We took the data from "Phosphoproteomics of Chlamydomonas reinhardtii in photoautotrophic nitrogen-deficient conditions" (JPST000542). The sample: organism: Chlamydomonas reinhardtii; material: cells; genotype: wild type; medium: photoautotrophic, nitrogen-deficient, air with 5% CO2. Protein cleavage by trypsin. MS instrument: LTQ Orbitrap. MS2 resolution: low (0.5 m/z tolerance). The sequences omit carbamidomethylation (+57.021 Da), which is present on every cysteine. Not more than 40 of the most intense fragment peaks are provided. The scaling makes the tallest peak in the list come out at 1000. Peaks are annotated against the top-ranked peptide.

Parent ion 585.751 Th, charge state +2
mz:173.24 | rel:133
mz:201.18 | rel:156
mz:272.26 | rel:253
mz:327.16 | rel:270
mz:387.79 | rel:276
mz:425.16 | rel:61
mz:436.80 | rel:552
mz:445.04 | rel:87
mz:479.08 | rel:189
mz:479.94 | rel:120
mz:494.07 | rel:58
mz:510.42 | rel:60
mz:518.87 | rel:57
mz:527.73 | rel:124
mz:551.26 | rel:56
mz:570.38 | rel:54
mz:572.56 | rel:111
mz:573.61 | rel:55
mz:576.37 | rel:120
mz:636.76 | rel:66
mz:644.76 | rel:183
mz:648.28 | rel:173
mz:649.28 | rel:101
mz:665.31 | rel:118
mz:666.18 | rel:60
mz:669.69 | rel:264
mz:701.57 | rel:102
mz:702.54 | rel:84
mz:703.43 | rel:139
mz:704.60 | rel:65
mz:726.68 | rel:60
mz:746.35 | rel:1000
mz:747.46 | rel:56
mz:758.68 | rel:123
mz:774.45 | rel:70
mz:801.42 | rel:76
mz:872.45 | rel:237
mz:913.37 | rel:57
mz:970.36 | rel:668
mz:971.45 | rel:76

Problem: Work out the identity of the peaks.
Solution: 272.26 is y2 | 649.28 is y5 | 746.35 is y6 | 913.37 is y7 | 970.36 is y8 | 201.18 is b2 | 425.16 is b4 | 551.26 is y5-H3PO4 | 648.28 is y6-H3PO4 | 872.45 is y8-H3PO4 | 436.80 is y8-H3PO4²⁺ | 327.16 is b4-H3PO4 | 801.42 is b8-H3PO4 | 173.24 is a2 | 747.46 is y6+i | 971.45 is y8+i

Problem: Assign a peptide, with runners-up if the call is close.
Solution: SLGS(+79.97)PPLS(+79.97)PR
Confidence: confident